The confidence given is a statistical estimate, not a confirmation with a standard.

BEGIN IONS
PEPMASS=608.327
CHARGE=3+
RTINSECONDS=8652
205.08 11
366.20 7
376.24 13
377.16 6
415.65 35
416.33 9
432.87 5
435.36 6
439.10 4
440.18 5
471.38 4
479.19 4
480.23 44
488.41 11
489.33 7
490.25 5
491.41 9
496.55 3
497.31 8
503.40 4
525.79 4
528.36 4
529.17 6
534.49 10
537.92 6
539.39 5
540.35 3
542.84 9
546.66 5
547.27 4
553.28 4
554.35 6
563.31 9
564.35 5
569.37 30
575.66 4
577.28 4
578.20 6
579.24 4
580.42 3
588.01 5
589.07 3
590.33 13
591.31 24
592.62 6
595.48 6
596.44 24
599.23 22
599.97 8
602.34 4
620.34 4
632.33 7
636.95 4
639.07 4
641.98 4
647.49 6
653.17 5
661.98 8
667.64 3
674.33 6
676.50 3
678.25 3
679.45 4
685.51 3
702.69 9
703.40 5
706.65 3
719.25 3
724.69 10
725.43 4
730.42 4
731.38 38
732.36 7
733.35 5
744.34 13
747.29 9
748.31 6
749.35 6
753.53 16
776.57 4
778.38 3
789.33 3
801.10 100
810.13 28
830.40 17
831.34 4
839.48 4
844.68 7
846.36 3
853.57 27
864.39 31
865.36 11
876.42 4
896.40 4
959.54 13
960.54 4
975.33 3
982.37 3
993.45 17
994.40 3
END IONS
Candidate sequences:
1. [+229.1629]-VSDTVVEPYNATLSV (probable)
PTMs: a TMT 6/10/11-plex tag on the N-terminus | Chemical formula: C78[13C]4H132N17[15N]O28 | Calculated monoisotopic mass: 1821.9563 Da | Share of listed intensity explained: 47% | Precursor neutral mass: 1821.959 Da | Order not shown by the fragments: V1-S2, D3-T4, P8-A11
Annotation:
205.08  y2
864.39  y8
993.45  y9
416.33  b2
632.33  b4
731.38  b5
830.40  b6
415.65  b6^2
959.54  b7
480.23  b7^2
702.69  b11^2
753.53  b12^2
810.13  b13^2
853.57  b14^2
744.34  b12-18^2
801.10  b13-18^2
732.36  b5 13C
831.34  b6 13C
865.36  y8 13C
960.54  b7 13C
994.40  y9 13C

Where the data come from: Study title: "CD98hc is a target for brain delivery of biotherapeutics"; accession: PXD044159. The sample comes from Homo sapiens. The digesting enzyme was trypsin. The peptide ions were fragmented by CID; the mass spectrometer was Orbitrap Fusion. Low-resolution MS/MS; allow 0.5 m/z on fragment masses.